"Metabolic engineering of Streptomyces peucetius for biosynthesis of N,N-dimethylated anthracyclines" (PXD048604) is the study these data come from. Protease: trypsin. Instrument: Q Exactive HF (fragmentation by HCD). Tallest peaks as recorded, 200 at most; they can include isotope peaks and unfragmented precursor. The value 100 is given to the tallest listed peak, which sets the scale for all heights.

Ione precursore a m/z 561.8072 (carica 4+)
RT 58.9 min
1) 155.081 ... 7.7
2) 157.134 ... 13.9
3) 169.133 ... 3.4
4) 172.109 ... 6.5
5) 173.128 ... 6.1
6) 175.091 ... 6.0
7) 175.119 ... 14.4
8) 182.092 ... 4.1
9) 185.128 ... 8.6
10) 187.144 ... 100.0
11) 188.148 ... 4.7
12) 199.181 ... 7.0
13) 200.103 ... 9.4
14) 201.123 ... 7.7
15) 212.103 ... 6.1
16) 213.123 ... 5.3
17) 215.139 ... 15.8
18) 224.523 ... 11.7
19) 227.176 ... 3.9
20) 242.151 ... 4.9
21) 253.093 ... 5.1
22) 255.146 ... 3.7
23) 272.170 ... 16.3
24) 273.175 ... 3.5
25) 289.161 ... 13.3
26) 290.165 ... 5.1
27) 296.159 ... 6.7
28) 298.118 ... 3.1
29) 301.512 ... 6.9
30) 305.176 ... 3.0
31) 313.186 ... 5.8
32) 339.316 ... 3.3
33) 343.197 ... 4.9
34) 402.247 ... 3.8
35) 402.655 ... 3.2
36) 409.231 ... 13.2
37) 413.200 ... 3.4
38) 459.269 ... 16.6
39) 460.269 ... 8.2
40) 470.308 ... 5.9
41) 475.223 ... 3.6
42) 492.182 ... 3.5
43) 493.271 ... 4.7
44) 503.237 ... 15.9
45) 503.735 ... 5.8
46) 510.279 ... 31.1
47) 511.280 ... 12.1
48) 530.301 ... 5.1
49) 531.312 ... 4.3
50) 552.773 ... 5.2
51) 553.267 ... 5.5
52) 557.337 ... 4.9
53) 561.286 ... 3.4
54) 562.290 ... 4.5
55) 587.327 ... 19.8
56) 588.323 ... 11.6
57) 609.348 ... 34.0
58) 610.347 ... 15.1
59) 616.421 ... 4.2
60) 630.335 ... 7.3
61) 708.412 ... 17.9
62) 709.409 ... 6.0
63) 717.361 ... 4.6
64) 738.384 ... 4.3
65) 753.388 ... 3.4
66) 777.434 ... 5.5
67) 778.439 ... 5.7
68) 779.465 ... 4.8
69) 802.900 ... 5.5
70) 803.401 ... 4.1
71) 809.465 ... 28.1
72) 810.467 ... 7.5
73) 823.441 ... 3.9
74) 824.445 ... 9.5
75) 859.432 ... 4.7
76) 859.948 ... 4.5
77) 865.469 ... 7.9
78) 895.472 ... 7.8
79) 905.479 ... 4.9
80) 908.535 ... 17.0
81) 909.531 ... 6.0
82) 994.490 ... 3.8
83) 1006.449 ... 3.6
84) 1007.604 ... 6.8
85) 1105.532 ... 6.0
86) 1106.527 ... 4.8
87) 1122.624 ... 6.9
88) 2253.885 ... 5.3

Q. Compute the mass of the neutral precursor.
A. 2243.200 Da, calculated as (m/z − 1.00728) × 4.

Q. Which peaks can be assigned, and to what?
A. 175.119 is y1, 272.170 is y2, 409.231 is y3, 510.279 is y4, 609.348 is y5, 305.176 is y5^2+, 708.412 is y6, 809.465 is y7, 908.535 is y8, 1007.604 is y9, 1122.624 is y10, 630.335 is y11^2+, 738.384 is y13^2+, 802.900 is y14^2+, 859.432 is y15^2+, 215.139 is b2, 343.197 is b3, 255.146 is y2-NH3, 1105.532 is b10-NH3, 187.144 is a2, 157.134 is internal AL-CO, 172.109 is internal QA-CO, 173.128 is internal VT-CO, 185.128 is internal AL, 199.181 is internal LL-CO, 200.103 is internal QA, 201.123 is internal VT, 227.176 is internal LL, 242.151 is internal LQ, 253.093 is internal HD, 313.186 is internal LQA, 188.148 is a2 isotope, 273.175 is y2 isotope, 511.280 is y4 isotope, 610.347 is y5 isotope, 709.409 is y6 isotope, 803.401 is y14^2+ isotope, 810.467 is y7 isotope, 909.531 is y8 isotope, 1106.527 is b10-NH3 isotope

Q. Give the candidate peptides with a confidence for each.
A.
  TLQALLESEHDVVTVVTHPR (prob. 99%)

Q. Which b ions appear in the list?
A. b2 and b3.

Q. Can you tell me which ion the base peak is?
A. The annotation at m/z 187.144 is a2, which stands for the first 2 residues (TL), charge 1+, minus CO.